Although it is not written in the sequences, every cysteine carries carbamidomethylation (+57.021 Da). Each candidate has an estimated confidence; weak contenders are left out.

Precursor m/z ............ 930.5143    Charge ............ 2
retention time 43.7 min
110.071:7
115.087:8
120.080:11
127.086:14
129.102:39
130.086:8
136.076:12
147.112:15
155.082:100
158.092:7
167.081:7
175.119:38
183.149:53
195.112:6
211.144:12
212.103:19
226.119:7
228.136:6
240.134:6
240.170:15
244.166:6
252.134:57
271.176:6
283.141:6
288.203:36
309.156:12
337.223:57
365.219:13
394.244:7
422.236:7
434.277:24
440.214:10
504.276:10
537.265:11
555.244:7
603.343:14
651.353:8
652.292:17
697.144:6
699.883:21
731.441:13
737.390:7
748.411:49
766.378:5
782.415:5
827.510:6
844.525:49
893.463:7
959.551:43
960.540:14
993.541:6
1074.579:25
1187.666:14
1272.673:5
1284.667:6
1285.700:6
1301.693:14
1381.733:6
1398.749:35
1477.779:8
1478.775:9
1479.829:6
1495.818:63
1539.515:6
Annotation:
- 175.119: y1+ +R
- 288.203: y2+ +L
- 504.276: y4+ +SE
- 603.343: y5+ +V
- 731.441: y6+ +K
- 844.525: y7+ +L
- 959.551: y8+ +D
- 1074.579: y9+ +D
- 1187.666: y10+ +L
- 1301.693: y11+ +N
- 651.353: y11++
- 1398.749: y12+ +P
- 699.883: y12++
- 1495.818: y13+ +P
- 748.411: y13++
- 155.082: b2+ +PG
- 252.134: b3+ +P
- 365.219: b4+ +L
- 158.092: y1-NH3+
- 271.176: y2-NH3+
- 1284.667: y11-NH3+
- 1381.733: y12-NH3+
- 1478.775: y13-NH3+
- 127.086: a2+
- 337.223: a4+
- 183.149: internal PL-CO
- 195.112: internal PP
- 211.144: internal PL
- 212.103: internal PN
- 228.136: internal NL
- 309.156: internal PPN
- 422.236: internal LPPN
- 440.214: internal PNLD
- 537.265: internal PPNLD
- 555.244: internal PNLDD
- 652.292: internal PPNLDD
Sequence: PGPLPPNLDDLKVSELR (0.99)
Elemental formula: C83H138N22O26 | Calculated monoisotopic mass: 1859.0153 Da | Intensity explained: 77% | Precursor neutral mass: 1859.014 Da

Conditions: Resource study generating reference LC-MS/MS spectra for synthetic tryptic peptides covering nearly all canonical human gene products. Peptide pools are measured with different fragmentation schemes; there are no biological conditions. Which fragmentation method? HCD. No biological sample was used; the peptides were synthesised.